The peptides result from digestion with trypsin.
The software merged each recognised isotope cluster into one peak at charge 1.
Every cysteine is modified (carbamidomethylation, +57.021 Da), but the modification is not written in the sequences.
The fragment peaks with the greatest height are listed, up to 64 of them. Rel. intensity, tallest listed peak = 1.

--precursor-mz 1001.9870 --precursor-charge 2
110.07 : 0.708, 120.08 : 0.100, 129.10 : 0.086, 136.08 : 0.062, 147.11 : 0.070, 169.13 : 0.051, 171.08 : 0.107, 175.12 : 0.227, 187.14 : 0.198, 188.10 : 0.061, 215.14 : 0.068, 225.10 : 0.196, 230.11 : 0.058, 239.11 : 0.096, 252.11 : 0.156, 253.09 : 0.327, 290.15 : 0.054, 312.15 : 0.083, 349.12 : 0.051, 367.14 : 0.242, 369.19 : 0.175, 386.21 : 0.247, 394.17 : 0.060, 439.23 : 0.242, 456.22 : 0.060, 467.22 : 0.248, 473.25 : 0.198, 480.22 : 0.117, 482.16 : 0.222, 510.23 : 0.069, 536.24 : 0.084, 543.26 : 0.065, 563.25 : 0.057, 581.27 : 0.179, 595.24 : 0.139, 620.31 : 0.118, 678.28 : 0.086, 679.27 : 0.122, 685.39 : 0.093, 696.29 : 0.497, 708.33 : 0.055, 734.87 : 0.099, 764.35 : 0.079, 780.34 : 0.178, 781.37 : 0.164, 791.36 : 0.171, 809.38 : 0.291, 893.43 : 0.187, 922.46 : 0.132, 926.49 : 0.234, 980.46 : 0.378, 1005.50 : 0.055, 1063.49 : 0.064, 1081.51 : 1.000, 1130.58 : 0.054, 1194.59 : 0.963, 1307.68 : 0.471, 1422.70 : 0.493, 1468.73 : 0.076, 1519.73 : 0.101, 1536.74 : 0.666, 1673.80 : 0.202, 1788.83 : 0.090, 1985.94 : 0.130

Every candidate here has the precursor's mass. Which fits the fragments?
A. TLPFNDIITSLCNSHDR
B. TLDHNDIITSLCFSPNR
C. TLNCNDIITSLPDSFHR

B fits best.

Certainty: 99%
Marked peaks: 110.07: immonium H, 120.08: immonium F, 175.12: y1, 187.14: a2, 215.14: b2, 225.10: internal DH-CO, 252.11: internal HN, 253.09: internal DH, 312.15: b3-H2O, 367.14: internal DHN, 369.19: y3-NH3, 386.21: y3, 439.23: a4, 456.22: y4-NH3, 467.22: b4, 473.25: y4, 480.22: internal LDHN, 482.16: internal DHND, 581.27: b5, 620.31: y5, 678.28: b6-H2O, 679.27: b6-NH3, 696.29: b6, 780.34: y6, 791.36: b7-H2O, 809.38: b7, 893.43: y7, 922.46: b8, 980.46: y8, 1005.50: b9-H2O, 1063.49: y9-H2O, 1081.51: y9, 1194.59: y10, 1307.68: y11, 1422.70: y12, 1519.73: y13-NH3, 1536.74: y13, 1673.80: y14, 1788.83: y15